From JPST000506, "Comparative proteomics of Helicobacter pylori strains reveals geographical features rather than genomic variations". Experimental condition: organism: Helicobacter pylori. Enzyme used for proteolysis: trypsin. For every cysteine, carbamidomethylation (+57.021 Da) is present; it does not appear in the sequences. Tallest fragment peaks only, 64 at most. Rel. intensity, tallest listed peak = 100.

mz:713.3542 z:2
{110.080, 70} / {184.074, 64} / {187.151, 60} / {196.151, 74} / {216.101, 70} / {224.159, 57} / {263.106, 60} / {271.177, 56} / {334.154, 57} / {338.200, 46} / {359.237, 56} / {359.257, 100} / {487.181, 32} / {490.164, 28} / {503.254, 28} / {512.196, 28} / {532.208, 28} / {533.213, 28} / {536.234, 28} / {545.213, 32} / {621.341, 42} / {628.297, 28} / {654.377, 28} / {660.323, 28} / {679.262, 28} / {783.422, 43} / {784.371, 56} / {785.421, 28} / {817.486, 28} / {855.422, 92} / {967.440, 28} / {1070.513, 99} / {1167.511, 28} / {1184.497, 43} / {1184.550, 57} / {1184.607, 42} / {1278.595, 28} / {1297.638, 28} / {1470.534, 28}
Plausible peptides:
- QINSQAYFDALR, probability 0.99
PTMs: none | Matched intensity: 29% | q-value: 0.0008 | Stretches of unproven order: S4-Q5, F8-D9, A10-R12
What each peak is:
{110.080, 70} "?" / {184.074, 64} "?" / {187.151, 60} "?" / {196.151, 74} "?" / {216.101, 70} "?" / {224.159, 57} "?" / {263.106, 60} "?" / {271.177, 56} "y2-NH3" / {334.154, 57} "?" / {338.200, 46} "?" / {359.237, 56} "y3" / {359.257, 100} "?" / {487.181, 32} "?" / {490.164, 28} "?" / {503.254, 28} "?" / {512.196, 28} "?" / {532.208, 28} "?" / {533.213, 28} "?" / {536.234, 28} "?" / {545.213, 32} "?" / {621.341, 42} "y5" / {628.297, 28} "?" / {654.377, 28} "?" / {660.323, 28} "?" / {679.262, 28} "?" / {783.422, 43} "?" / {784.371, 56} "y6" / {785.421, 28} "?" / {817.486, 28} "?" / {855.422, 92} "y7" / {967.440, 28} "?" / {1070.513, 99} "y9" / {1167.511, 28} "y10-NH3" / {1184.497, 43} "?" / {1184.550, 57} "y10" / {1184.607, 42} "?" / {1278.595, 28} "?" / {1297.638, 28} "y11" / {1470.534, 28} "?"